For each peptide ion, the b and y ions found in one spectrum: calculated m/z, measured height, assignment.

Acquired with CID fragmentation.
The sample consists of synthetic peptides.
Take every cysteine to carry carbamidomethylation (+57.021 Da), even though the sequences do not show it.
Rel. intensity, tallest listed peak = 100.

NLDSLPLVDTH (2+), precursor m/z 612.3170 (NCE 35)
<pre>
'228.134','15' (b2)
'257.124','3' (y2)
'343.161','4' (b3)
'372.151','12' (y3)
'430.193','8' (b4)
'471.220','4' (y4)
'498.753','4' (y9(2+))
'543.277','35' (b5)
'555.295','10' (y10(2+))
'584.304','13' (y5)
'640.330','1' (b6)
'681.357','100' (y6)
'753.414','3' (b7)
'794.441','13' (y7)
'852.483','10' (b8)
'881.473','19' (y8)
'967.509','3' (b9)
'996.500','54' (y9)
</pre>

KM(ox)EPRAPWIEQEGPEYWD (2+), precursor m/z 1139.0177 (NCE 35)
<pre>
'483.187','3' (y3)
'658.334','3' (b5)
'709.283','11' (y5)
'729.371','9' (b6)
'756.369','3' (b12(2+))
'766.304','29' (y6)
'826.424','3' (b7)
'833.406','9' (b14(2+))
'888.405','11' (y14(2+))
'895.347','11' (y7)
'897.928','40' (b15(2+))
'936.931','9' (y15(2+))
'979.459','77' (b16(2+))
'1001.453','9' (y16(2+))
'1012.503','11' (b8)
'1023.405','31' (y8)
'1072.499','100' (b17(2+))
'1074.970','14' (y17(2+))
'1125.587','23' (b9)
'1152.448','6' (y9)
'1254.630','29' (b10)
'1265.532','6' (y10)
'1382.688','14' (b11)
'1511.731','46' (b12)
'1548.664','14' (y12)
'1568.753','20' (b13)
'1619.701','6' (y13)
'1872.855','37' (y15)
</pre>

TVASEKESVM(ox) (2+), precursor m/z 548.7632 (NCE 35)
<pre>
'166.053','6' (y1)
'201.123','19' (b2)
'265.122','4' (y2)
'272.160','6' (b3)
'352.154','1' (y3)
'359.193','2' (b4)
'448.705','14' (y8(2+))
'466.240','2' (b9(2+))
'481.196','2' (y4)
'488.235','4' (b5)
'498.239','3' (y9(2+))
'609.291','9' (y5)
'616.330','1' (b6)
'738.334','10' (y6)
'745.373','3' (b7)
'825.366','22' (y7)
'832.405','6' (b8)
'896.403','100' (y8)
'931.473','29' (b9)
</pre>

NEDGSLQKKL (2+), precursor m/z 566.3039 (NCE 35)
<pre>
'244.093','32' (b2)
'260.197','24' (y2)
'358.737','2' (y6(2+))
'359.120','24' (b3)
'387.248','20' (y7(2+))
'388.292','20' (y3)
'416.141','4' (b4)
'436.709','7' (b8(2+))
'444.761','51' (y8(2+))
'500.757','81' (b9(2+))
'503.173','5' (b5)
'509.282','100' (y9(2+))
'516.350','13' (y4)
'616.257','6' (b6)
'629.434','12' (y5)
'716.466','8' (y6)
'744.316','12' (b7)
'773.488','78' (y7)
'872.411','36' (b8)
'888.515','56' (y8)
'1000.506','10' (b9)
'1017.557','1' (y9)
</pre>

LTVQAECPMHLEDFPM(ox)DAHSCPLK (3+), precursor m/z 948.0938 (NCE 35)
<pre>
'314.207','2' (b3)
'357.250','9' (y3)
'371.189','2' (y6(2+))
'406.708','2' (y7(2+))
'442.266','4' (b4)
'464.221','5' (y8(2+))
'513.303','4' (b5)
'517.280','6' (y4)
'537.739','2' (y9(2+))
'584.268','1' (b10(2+))
'586.265','39' (y10(2+))
'604.312','16' (y5)
'640.810','5' (b11(2+))
'642.346','6' (b6)
'659.800','74' (y11(2+))
'705.331','6' (b12(2+))
'717.313','10' (y12(2+))
'741.371','15' (y6)
'762.845','6' (b13(2+))
'781.834','15' (y13(2+))
'802.376','15' (b7)
'812.408','22' (y7)
'836.379','11' (b14(2+))
'838.376','12' (y14(2+))
'899.429','15' (b8)
'906.906','30' (y15(2+))
'927.435','31' (y8)
'958.423','3' (b16(2+))
'972.426','8' (y16(2+))
'1015.936','6' (b17(2+))
'1020.952','79' (y17(2+))
'1030.470','7' (b9)
'1051.455','15' (b18(2+))
'1074.471','8' (y9)
'1100.968','65' (y18(2+))
'1119.984','12' (b19(2+))
'1163.500','13' (b20(2+))
'1165.489','56' (y19(2+))
'1167.529','4' (b10)
'1171.523','37' (y10)
'1201.008','100' (y20(2+))
'1243.516','12' (b21(2+))
'1265.037','22' (y21(2+))
'1280.613','10' (b11)
'1292.042','3' (b22(2+))
'1314.571','25' (y22(2+))
'1318.592','13' (y11)
'1348.584','16' (b23(2+))
'1365.095','5' (y23(2+))
'1409.655','7' (b12)
'1433.619','6' (y12)
'1524.682','26' (b13)
'1562.661','3' (y13)
'1671.750','14' (b14)
'1675.745','2' (y14)
</pre>

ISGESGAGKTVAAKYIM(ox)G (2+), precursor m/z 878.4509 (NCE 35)
<pre>
'336.159','13' (y3)
'387.187','6' (b4)
'499.222','16' (y4)
'602.278','16' (b7)
'627.317','35' (y5)
'629.344','10' (b14(2+))
'641.845','10' (y13(2+))
'659.299','6' (b8)
'685.361','35' (y14(2+))
'698.354','32' (y6)
'710.875','55' (b15(2+))
'749.882','10' (y15(2+))
'767.417','100' (b16(2+))
'769.391','58' (y7)
'778.393','42' (y16(2+))
'787.394','29' (b9)
'821.909','35' (y17(2+))
'840.935','48' (b17(2+))
'868.460','19' (y8)
'888.442','13' (b10)
'969.507','65' (y9)
'987.511','45' (b11)
'1058.548','39' (b12)
'1097.602','13' (y10)
'1129.585','52' (b13)
'1154.624','35' (y11)
'1225.661','6' (y12)
'1257.680','71' (b14)
'1282.682','13' (y13)
'1369.714','6' (y14)
'1420.743','23' (b15)
'1533.827','19' (b16)
</pre>

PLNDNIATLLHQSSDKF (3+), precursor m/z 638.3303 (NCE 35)
<pre>
'211.144','3' (b2)
'294.181','2' (y2)
'325.187','2' (b3)
'409.208','2' (y3)
'424.698','5' (y7(2+))
'440.214','6' (b4)
'481.241','5' (y8(2+))
'496.240','2' (y4)
'537.783','6' (y9(2+))
'554.257','3' (b5)
'583.272','15' (y5)
'588.306','5' (y10(2+))
'601.830','6' (b11(2+))
'623.825','15' (y11(2+))
'665.859','4' (b12(2+))
'667.341','6' (b6)
'680.367','5' (y12(2+))
'709.375','5' (b13(2+))
'711.331','6' (y6)
'737.388','11' (y13(2+))
'738.378','5' (b7)
'752.891','3' (b14(2+))
'794.902','13' (y14(2+))
'810.405','28' (b15(2+))
'839.426','3' (b8)
'848.390','12' (y7)
'851.923','100' (y15(2+))
'874.452','21' (b16(2+))
'908.465','21' (y16(2+))
'952.510','3' (b9)
'961.474','4' (y8)
'1065.594','2' (b10)
'1074.558','1' (y9)
'1175.605','2' (y10)
'1246.643','1' (y11)
</pre>

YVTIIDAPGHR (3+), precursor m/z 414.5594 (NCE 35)
<pre>
'233.630','7' (y4(2+))
'263.139','12' (b2)
'269.148','13' (y5(2+))
'326.662','2' (y6(2+))
'364.187','2' (b3)
'369.199','2' (y3)
'383.204','5' (y7(2+))
'439.746','4' (y8(2+))
'466.252','5' (y4)
'490.270','100' (y9(2+))
'537.289','2' (y5)
'539.804','2' (y10(2+))
'652.316','2' (y6)
'705.382','2' (b6)
'765.400','3' (y7)
</pre>

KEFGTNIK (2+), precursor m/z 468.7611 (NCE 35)
<pre>
'147.113','4' (y1)
'258.145','6' (b2)
'260.197','2' (y2)
'374.240','4' (y3)
'405.213','6' (b3)
'462.235','2' (b4)
'532.309','16' (y5)
'677.325','6' (b6)
'679.377','92' (y6)
'790.409','24' (b7)
'808.420','100' (y7)
</pre>

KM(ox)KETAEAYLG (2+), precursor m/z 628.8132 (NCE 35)
<pre>
'189.123','2' (y2)
'276.138','3' (b2)
'352.187','4' (y3)
'353.184','1' (b6(2+))
'404.233','3' (b3)
'417.705','2' (b7(2+))
'423.224','2' (y4)
'453.223','4' (b8(2+))
'491.248','5' (y9(2+))
'533.275','7' (b4)
'534.755','70' (b9(2+))
'552.266','3' (y5)
'564.766','10' (y10(2+))
'591.297','100' (b10(2+))
'634.323','3' (b5)
'705.360','8' (b6)
'724.351','1' (y7)
'834.403','14' (b7)
'905.440','15' (b8)
'981.489','4' (y9)
'1068.503','9' (b9)
'1128.524','19' (y10)
</pre>

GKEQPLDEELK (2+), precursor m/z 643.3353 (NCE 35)
<pre>
'186.124','4' (b2)
'260.197','12' (y2)
'315.166','7' (b3)
'384.698','2' (b7(2+))
'389.239','3' (y3)
'422.227','4' (y7(2+))
'443.225','9' (b4)
'513.741','2' (b9(2+))
'518.282','29' (y4)
'540.278','1' (b5)
'550.777','2' (y9(2+))
'570.283','7' (b10(2+))
'614.825','13' (y10(2+))
'633.309','19' (y5)
'653.362','2' (b6)
'746.393','4' (y6)
'768.389','26' (b7)
'843.446','100' (y7)
'897.431','5' (b8)
'971.504','14' (y8)
'1026.474','22' (b9)
'1100.547','31' (y9)
'1139.558','11' (b10)
</pre>

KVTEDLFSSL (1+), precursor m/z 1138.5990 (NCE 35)
<pre>
'453.234','1' (y4)
'458.261','6' (b4)
'566.318','1' (y5)
'573.288','28' (b5)
'681.345','1' (y6)
'686.372','35' (b6)
'810.388','1' (y7)
'833.440','100' (b7)
'911.436','5' (y8)
'920.472','79' (b8)
'1007.504','86' (b9)
'1010.504','3' (y9)
</pre>

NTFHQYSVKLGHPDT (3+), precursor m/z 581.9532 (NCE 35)
<pre>
'216.098','3' (b2)
'235.092','3' (y2)
'314.646','10' (b5(2+))
'320.158','2' (y6(2+))
'332.145','24' (y3)
'363.166','2' (b3)
'384.206','3' (y7(2+))
'396.177','2' (b6(2+))
'433.740','3' (y8(2+))
'469.204','8' (y4)
'477.256','6' (y9(2+))
'489.227','4' (b8(2+))
'500.225','9' (b4)
'526.226','12' (y5)
'553.275','18' (b9(2+))
'558.788','12' (y10(2+))
'609.817','5' (b10(2+))
'622.817','10' (y11(2+))
'628.284','3' (b5)
'638.328','4' (b11(2+))
'639.310','9' (y6)
'691.347','35' (y12(2+))
'706.857','100' (b12(2+))
'755.383','5' (b13(2+))
'764.881','30' (y13(2+))
'767.405','5' (y7)
'791.347','4' (b6)
'812.897','17' (b14(2+))
'815.405','4' (y14(2+))
'866.473','2' (y8)
'878.379','3' (b7)
'953.505','2' (y9)
'977.448','5' (b8)
'1116.568','1' (y10)
</pre>

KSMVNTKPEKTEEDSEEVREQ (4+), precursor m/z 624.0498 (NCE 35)
<pre>
'395.218','1' (b7(2+))
'415.560','2' (b11(3+))
'432.220','13' (y3)
'438.707','1' (y7(2+))
'446.243','2' (b4)
'496.220','3' (y8(2+))
'501.589','1' (b13(3+))
'508.266','2' (b9(2+))
'531.289','21' (y4)
'539.931','13' (b14(3+))
'560.286','3' (b5)
'568.923','10' (y14(3+))
'572.313','2' (b10(2+))
'611.622','4' (y15(3+))
'611.956','10' (b16(3+))
'645.304','2' (y16(3+))
'654.970','14' (b17(3+))
'660.331','24' (y5)
'661.334','11' (b6)
'683.319','2' (y17(3+))
'687.358','14' (b12(2+))
'716.341','7' (y18(3+))
'751.880','15' (b13(2+))
'760.022','8' (y19(3+))
'783.041','30' (b20(3+))
'789.032','1' (y20(3+))
'789.429','100' (b7)
'804.355','4' (y13(2+))
'809.393','8' (b14(2+))
'852.909','56' (b15(2+))
'876.406','10' (y7)
'916.929','2' (y15(2+))
'917.430','7' (b16(2+))
'981.952','5' (b17(2+))
'991.433','3' (y8)
'1015.524','2' (b9)
'1024.474','2' (y17(2+))
'1120.475','1' (y9)
</pre>